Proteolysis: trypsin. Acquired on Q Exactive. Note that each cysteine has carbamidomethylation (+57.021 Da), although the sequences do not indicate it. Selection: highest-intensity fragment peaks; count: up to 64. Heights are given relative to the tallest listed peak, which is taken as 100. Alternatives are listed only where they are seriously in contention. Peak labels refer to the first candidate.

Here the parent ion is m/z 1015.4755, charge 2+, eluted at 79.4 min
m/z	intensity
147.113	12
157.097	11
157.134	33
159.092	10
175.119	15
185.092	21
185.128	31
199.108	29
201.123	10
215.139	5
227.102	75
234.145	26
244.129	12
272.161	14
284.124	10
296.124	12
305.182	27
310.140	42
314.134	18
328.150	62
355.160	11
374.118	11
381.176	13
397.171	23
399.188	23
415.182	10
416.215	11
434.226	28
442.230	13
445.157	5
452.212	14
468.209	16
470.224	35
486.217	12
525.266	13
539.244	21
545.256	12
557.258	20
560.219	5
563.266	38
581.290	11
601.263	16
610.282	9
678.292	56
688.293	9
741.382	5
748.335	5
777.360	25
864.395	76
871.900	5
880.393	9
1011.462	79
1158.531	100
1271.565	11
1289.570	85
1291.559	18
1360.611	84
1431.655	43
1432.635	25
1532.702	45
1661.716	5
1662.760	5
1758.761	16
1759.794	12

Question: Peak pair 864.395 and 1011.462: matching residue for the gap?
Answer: Taking the difference yields 147.067, in agreement with phenylalanine (F), residue mass 147.068.

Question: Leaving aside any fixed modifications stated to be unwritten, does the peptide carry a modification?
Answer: None.

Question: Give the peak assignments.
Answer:
ion	m/z
y1	147.113
y2	234.145
y3	305.182
y4	434.226
y5	563.266
y6	678.292
y7	777.360
y8	864.395
y9	1011.462
y10	1158.531
y11	1289.570
y12	1360.611
y13	1431.655
y14	1532.702
b2	185.128
b3	272.161
b8	741.382
y4-H2O	416.215
y5-H2O	545.256
y11-H2O	1271.565
b6-H2O	581.290
a2	157.134
SP-CO internal	157.097
SP internal	185.092
PE-CO internal	199.108
LS internal	201.123
PE internal	227.102
TAA internal	244.129
SPE-H2O internal	296.124
PET-H2O internal	310.140
SPE internal	314.134
PET internal	328.150
DEE internal	374.118
PETA internal	399.188
SPET internal	415.182
DEEA internal	445.157
PETAA internal	470.224
PETAAM internal	601.263

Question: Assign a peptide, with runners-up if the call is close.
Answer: ALSPETAAMFFSVDEEASK (0.99)

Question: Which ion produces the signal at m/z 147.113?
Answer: m/z 147.113 = y1; the last residue (K), charge 1+.